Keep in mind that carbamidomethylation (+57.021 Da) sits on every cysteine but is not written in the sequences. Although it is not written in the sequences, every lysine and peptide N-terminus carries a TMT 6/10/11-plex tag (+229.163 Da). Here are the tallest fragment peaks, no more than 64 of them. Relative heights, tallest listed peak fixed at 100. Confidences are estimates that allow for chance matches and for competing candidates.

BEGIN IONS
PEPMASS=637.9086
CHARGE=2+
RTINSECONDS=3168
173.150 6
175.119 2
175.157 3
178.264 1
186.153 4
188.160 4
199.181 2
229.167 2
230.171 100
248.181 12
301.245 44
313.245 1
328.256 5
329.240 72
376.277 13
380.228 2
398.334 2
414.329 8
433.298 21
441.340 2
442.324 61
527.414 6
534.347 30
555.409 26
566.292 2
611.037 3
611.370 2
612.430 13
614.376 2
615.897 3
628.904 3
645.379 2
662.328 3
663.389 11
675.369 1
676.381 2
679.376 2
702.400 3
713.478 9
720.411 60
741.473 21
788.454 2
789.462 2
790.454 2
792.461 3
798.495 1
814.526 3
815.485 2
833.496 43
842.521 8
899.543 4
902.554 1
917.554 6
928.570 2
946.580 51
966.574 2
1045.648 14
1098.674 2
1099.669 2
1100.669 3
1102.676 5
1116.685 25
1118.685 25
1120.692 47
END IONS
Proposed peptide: VLLGETGK - 99%
Formula: C52[13C]8H105N11[15N]2O16
Calculated monoisotopic mass: 1273.8011 Da
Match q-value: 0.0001
Residues the ladder does not order: none
Annotation: 230.171 -> tag ion, 301.245 -> a1, 329.240 -> b1, 376.277 -> y1, 414.329 -> a2, 433.298 -> y2, 442.324 -> b2, 527.414 -> a3, 534.347 -> y3, 555.409 -> b3, 612.430 -> b4, 628.904 -> prec-18^2+, 645.379 -> y4-18, 663.389 -> y4, 702.400 -> y5-18, 713.478 -> a5, 720.411 -> y5, 741.473 -> b5, 814.526 -> a6, 815.485 -> y6-18, 833.496 -> y6, 842.521 -> b6, 899.543 -> b7, 928.570 -> y7-18, 946.580 -> y7

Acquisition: Species sampled: Cricetulus griseus. Sample details: tmt channels: CHO-K1-IgG cells, CHL-YN-IgG cells, lung tissue (triplicates); fraction: 24. For digestion, trypsin was used. Instrument: Orbitrap Fusion Lumos, HCD.